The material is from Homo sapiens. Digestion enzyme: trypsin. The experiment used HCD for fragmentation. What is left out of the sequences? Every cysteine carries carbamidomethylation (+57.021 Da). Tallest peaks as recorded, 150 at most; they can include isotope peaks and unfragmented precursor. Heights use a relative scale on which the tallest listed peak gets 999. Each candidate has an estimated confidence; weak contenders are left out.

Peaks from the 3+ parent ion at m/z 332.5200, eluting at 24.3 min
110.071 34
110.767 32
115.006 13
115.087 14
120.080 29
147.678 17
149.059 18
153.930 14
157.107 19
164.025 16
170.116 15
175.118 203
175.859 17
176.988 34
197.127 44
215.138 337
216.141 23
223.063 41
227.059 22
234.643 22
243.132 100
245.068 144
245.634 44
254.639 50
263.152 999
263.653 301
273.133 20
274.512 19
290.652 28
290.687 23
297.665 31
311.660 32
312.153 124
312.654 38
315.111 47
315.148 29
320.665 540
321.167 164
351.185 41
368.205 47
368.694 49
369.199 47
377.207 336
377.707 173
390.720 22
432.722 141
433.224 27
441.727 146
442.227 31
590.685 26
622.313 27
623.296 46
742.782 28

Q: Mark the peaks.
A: 110.071 (H immonium); 157.107 (y(1)-H2O); 175.118 (y(1)); 215.138 (a(2)); 216.141 (a(2) isotope); 234.643 (y(3)²⁺); 243.132 (b(2)); 254.639 (y(4)-NH3²⁺); 263.152 (y(4)²⁺); 263.653 (y(4)²⁺ isotope); 312.153 (y(5)-NH3²⁺); 312.654 (y(5)-NH3²⁺ isotope); 320.665 (y(5)²⁺); 321.167 (y(5)²⁺ isotope); 351.185 (internal GHR); 368.694 (y(6)-NH3²⁺); 377.207 (y(6)²⁺); 377.707 (y(6)²⁺ isotope); 432.722 (y(7)-H2O²⁺); 433.224 (y(7)-H2O²⁺ isotope); 441.727 (y(7)²⁺); 442.227 (y(7)²⁺ isotope); 623.296 (y(5)-NH3)

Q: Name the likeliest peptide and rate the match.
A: LELN(deam)GHRR 0.90